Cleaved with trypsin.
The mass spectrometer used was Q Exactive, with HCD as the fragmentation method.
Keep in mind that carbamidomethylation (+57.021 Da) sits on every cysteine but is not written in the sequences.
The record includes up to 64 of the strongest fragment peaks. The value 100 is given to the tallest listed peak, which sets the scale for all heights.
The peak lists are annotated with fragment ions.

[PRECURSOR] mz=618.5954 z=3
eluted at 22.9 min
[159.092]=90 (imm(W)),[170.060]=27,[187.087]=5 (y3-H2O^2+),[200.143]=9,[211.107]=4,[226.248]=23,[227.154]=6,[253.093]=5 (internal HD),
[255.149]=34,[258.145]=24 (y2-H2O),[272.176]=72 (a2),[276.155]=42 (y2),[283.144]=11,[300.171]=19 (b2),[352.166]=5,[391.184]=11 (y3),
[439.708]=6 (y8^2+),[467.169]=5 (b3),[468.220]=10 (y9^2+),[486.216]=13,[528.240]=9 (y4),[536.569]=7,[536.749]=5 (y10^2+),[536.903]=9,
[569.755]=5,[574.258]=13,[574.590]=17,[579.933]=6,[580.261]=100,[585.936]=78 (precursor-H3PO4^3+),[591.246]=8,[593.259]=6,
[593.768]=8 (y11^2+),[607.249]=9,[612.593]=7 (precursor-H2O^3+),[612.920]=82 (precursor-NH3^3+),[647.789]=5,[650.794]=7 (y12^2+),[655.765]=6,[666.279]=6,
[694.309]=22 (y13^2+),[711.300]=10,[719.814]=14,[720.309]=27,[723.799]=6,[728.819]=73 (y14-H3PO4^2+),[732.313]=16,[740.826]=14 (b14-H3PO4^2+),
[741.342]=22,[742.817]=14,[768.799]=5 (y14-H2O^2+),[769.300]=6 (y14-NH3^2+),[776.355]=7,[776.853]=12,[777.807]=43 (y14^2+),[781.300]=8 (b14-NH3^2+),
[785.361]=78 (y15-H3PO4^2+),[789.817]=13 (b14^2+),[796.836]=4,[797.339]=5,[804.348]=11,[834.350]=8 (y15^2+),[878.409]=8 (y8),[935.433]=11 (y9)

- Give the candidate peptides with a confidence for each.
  {"WLS(ph)SNNHGHGGVHDEK": 0.95}